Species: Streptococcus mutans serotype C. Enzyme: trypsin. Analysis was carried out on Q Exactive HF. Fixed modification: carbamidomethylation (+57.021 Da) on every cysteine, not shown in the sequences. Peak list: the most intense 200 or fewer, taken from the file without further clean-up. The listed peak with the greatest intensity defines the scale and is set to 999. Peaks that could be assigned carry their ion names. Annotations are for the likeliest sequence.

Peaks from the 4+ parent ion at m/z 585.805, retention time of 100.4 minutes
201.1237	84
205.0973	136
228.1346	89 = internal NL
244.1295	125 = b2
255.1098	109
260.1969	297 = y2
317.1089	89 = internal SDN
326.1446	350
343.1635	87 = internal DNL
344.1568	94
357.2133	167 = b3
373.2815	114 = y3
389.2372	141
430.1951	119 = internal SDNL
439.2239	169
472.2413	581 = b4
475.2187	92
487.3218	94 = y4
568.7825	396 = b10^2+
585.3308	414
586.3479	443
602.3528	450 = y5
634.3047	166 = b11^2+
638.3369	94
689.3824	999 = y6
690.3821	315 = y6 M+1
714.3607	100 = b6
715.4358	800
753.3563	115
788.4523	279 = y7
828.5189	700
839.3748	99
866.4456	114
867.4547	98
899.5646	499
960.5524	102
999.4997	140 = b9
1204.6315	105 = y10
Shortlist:
1. KDLDIEN[Deamidated]GIHMWVVSDNLLK, highly likely, 90%
Intensity explained: 50%